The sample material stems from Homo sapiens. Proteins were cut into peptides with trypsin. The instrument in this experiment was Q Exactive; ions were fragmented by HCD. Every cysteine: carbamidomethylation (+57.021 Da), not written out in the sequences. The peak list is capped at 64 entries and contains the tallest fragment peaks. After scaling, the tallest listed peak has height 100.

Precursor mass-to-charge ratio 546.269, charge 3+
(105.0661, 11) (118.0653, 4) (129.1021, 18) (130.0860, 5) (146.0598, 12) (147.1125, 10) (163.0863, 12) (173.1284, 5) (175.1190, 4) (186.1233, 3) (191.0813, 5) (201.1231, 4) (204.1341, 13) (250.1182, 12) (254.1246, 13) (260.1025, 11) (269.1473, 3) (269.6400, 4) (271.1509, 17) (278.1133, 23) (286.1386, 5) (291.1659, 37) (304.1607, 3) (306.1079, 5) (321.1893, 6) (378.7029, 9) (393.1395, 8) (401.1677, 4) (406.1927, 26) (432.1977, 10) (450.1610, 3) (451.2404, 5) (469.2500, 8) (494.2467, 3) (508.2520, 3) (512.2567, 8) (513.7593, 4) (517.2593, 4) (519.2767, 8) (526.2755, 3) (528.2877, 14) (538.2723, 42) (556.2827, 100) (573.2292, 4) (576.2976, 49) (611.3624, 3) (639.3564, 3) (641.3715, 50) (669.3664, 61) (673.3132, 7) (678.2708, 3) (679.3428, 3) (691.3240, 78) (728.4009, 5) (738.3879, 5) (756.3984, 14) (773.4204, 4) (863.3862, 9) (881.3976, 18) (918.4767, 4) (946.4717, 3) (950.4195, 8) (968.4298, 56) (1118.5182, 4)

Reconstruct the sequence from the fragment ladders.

Neutral precursor mass: 1635.785 Da, from m/z 546.269 at charge 3+.

The y series is read from the C-terminus and starts from water plus a proton (19.018):
y1 147.1125: +128.0947 = K
y2 204.1341: +57.0216 = G
y3 291.1659: +87.0318 = S
y4 406.1927: +115.0268 = D
y5 519.2767: +113.0840 = L/I
y6 576.2976: +57.0209 = G
y7 691.3240: +115.0264 = D
y8 881.3976: +190.0736 = W(+3.99)
y9 968.4298: +87.0322 = S
Subtract the last y ion from the whole peptide (MH+): 668.36 = an unassigned stretch

The b ladder begins at 1.007 (a proton) and is read from the N-terminus:
b2 271.1509: +270.1436 = a gap that may be N + R (this step gives no order)
b4 469.2500: +198.0991 = a gap that may be P + T (this step gives no order)
b5 556.2827: +87.0327 = S
b6 669.3664: +113.0837 = L/I
b7 756.3984: +87.0320 = S
b8 946.4717: +190.0733 = W(+3.99)
b10 1118.5182: +172.0465 = a gap that may be D + G (this step gives no order)

What the steps support is {270.1436}{198.0991}SLSW[+3.9949]DGLDSGK; they leave the rest open. Any L could be I.

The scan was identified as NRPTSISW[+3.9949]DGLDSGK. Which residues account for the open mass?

NR accounts for the 270.1436 gap (calc. 270.144).
PT accounts for the 198.0991 gap (calc. 198.100).
The whole peptide comes to 1635.785 Da, against 1635.785 measured.

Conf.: 0.90
Annotation:
mz,ion
556.2827,b5
691.3240,y7
669.3664,b6
968.4298,y9
641.3715,a6
576.2976,y6
538.2723,b5-H2O
291.1659,y3
406.1927,y4
278.1133,internal SW[+3.9949]
129.1021,y1-H2O
881.3976,y8
271.1509,b2
528.2877,a5
756.3984,b7
204.1341,y2
254.1246,b2-NH3
250.1182,internal SW[+3.9949]-CO
260.1025,internal SW[+3.9949]-H2O
432.1977,y8-H2O 2+
147.1125,y1
378.7029,b7 2+
863.3862,y8-H2O
393.1395,internal SW[+3.9949]D
519.2767,y5
469.2500,b4
950.4195,y9-H2O
673.3132,y7-H2O
130.0860,y1-NH3
451.2404,b4-H2O
286.1386,internal PTS
173.1284,internal SI-CO
306.1079,internal W[+3.9949]D
728.4009,a7
738.3879,b7-H2O
201.1231,internal SI
269.6400,b5-H2O 2+
1118.5182,b10
401.1677,internal DGLD
918.4767,a8
450.1610,internal SW[+3.9949]DG
186.1233,y2-H2O
508.2520,y14 3+
946.4717,b8